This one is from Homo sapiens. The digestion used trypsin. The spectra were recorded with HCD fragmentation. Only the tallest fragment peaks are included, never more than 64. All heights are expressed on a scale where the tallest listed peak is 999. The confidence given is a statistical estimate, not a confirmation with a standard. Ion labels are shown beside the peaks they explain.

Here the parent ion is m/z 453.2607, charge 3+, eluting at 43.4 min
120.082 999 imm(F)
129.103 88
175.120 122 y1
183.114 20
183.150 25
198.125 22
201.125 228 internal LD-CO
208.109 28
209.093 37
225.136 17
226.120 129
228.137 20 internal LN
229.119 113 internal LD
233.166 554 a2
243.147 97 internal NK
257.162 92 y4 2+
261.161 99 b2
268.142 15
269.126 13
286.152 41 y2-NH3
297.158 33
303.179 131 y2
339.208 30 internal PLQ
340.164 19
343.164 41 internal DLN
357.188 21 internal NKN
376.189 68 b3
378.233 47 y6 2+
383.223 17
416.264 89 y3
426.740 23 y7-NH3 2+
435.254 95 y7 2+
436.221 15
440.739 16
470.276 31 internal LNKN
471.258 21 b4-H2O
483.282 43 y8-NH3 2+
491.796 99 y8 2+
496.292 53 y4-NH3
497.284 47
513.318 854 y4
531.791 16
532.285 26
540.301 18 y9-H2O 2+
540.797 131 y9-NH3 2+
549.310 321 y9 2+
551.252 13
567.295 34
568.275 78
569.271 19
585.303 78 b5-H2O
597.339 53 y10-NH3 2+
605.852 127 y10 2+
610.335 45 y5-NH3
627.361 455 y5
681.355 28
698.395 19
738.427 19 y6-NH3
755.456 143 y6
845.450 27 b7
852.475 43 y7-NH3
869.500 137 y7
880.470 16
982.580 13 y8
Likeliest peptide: FLDLNKNPLQR
P(correct): 0.99
Calculated monoisotopic mass: 1356.7514 Da
Mass error: +6.5 ppm
Share of listed intensity explained: 88%
Bond coverage: 10 of 10
Protein: Leucine-rich repeat neuronal protein 2 (LRRN2, O75325)
Taxon: Homo sapiens
Neutral mass: 1356.760 Da
Residues the ladder does not order: none